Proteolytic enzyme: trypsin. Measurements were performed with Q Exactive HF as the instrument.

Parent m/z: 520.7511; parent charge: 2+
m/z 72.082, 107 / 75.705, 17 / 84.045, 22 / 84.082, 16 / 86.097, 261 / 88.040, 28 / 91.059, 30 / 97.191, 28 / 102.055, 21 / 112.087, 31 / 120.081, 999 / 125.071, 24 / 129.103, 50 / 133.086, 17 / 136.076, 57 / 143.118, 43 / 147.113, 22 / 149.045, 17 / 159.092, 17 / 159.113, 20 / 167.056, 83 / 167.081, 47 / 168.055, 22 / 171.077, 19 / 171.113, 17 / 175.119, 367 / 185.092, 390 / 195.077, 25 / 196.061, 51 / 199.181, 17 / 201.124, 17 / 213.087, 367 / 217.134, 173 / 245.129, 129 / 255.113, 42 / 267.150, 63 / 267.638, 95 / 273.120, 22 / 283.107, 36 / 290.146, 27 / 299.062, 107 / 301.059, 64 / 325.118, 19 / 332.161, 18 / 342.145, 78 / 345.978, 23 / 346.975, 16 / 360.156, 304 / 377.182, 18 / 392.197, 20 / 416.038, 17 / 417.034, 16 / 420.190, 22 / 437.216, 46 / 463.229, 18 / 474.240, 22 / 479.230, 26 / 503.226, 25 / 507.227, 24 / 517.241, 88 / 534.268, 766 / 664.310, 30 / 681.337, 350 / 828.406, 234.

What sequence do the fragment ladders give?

The precursor's neutral mass is 1039.488 Da, given m/z 520.7511 and charge 2+.

y fragments, read from the C-terminus, starting with one water and one proton (19.018):
y1 175.119: +156.101 = R
y2 290.146: +115.027 = D
y3 437.216: +147.070 = F
y4 534.268: +97.052 = P
y5 681.337: +147.069 = F
y6 828.406: +147.069 = F
The last y ion falls 212.09 short of MH+, which corresponds to possibly D + P

b ions, from the N-terminus, starting at a proton (1.007):
b2 213.087: +212.080 = possibly D + P
b3 360.156: +147.069 = F
b4 507.227: +147.071 = F

These steps get as far as [212.080 Da]FFPFDR, leaving the gaps open.

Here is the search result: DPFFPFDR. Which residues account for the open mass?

212.080 Da is DP, whose residues add up to 212.080.
The whole peptide comes to 1039.476 Da, against 1039.488 measured.

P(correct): 0.99
Peak labels: a1 at 88.040 | immonium R-NH3 at 112.087 | immonium F at 120.081 | y1 at 175.119 | a2 at 185.092 | b2-H2O at 195.077 | b2 at 213.087 | internal-PF-CO at 217.134 | internal-PF at 245.129 | y4 2+ at 267.638 | y2-NH3 at 273.120 | y2 at 290.146 | a3 at 332.161 | b3-H2O at 342.145 | b3 at 360.156 | internal-PFF at 392.197 | y3-NH3 at 420.190 | y3 at 437.216 | y7 2+ at 463.229 | a4 at 479.230 | b4 at 507.227 | y4-NH3 at 517.241 | y4 at 534.268 | y5-NH3 at 664.310 | y5 at 681.337 | y6 at 828.406